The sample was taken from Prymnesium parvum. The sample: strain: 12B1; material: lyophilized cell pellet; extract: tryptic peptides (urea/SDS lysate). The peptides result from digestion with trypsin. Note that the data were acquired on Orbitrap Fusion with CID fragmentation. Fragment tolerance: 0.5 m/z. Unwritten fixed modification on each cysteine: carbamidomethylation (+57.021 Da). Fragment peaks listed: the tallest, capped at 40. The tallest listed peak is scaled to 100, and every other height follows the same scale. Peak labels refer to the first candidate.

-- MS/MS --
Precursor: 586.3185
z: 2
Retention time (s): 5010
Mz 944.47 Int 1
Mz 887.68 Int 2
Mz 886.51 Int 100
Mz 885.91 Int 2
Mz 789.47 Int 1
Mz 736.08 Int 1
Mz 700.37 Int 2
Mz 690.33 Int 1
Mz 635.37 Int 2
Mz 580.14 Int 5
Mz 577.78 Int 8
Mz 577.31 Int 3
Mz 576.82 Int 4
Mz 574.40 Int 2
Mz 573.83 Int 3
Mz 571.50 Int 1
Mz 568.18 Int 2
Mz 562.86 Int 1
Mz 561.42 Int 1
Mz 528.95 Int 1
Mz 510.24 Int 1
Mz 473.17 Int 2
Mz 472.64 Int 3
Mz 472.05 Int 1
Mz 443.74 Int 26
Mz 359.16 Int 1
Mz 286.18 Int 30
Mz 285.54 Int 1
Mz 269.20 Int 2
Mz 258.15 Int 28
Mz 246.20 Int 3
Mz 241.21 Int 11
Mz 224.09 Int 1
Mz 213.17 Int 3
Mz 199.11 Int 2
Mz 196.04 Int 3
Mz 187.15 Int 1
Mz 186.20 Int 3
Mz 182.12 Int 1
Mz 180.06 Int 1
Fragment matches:
* 246.20 = y2 +VK
* 886.51 = y8
* 443.74 = y8^2+
* 286.18 = b2 +WV
* 258.15 = a2
* 577.31 = precursor-H2O^2+
* 887.68 = y8 iso1
Top candidate: WVPVESLDVK
Certainty: 99%
PTMs: none; Intensity explained: 71%; Cleavages seen: 2 of 9; Protein's organism: Prymnesium parvum; Neutral mass: 1170.622 Da; Order not fixed by the main ion series: W1-V2, P3-D8, V9-K10